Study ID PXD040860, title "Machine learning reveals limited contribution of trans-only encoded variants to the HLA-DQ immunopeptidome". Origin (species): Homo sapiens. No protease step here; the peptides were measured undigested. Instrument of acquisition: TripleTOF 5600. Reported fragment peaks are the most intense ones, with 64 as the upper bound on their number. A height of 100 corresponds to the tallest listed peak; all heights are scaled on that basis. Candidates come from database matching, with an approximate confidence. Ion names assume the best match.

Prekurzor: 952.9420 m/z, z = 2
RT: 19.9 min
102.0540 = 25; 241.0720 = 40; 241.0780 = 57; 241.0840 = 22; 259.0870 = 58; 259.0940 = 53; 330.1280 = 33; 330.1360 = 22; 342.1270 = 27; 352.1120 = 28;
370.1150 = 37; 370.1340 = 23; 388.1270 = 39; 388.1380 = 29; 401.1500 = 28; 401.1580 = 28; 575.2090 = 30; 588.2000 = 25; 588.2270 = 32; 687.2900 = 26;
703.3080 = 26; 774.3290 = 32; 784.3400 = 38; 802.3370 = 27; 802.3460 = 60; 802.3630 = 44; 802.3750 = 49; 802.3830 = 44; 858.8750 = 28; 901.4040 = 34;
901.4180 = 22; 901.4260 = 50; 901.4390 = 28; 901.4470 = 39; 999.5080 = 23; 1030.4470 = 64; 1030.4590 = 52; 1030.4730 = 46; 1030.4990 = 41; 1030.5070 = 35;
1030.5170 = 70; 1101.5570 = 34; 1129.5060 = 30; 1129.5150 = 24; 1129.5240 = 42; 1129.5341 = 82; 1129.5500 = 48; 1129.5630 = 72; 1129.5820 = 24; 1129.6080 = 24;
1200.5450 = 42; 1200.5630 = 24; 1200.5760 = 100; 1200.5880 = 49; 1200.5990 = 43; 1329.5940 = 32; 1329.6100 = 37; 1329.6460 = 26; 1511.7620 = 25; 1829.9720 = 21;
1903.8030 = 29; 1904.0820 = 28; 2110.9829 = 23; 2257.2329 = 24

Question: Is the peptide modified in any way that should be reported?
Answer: No modifications to list.

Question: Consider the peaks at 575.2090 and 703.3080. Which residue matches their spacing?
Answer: The gap comes to 128.0990. The residue that fits is lysine (K), residue mass 128.0950.

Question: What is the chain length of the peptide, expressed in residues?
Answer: Number of residues: 18.

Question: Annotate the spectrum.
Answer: 575.21: b6 | 703.31: b7 +K | 802.36: b8 +V | 901.43: b9 +V | 1030.47: b10 +E | 1129.53: b11 +V | 1200.58: b12 +A | 1329.61: b13 +E | 858.88: b16 2+ +EEE | 687.29: y6-H2O | 784.34: b8-H2O | 1101.56: a11 | 330.13: int AEE | 388.14: int EEE | 102.05: imm E

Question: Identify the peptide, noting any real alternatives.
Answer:
1. ADGSEDKVVEVAEEEEVA | 99%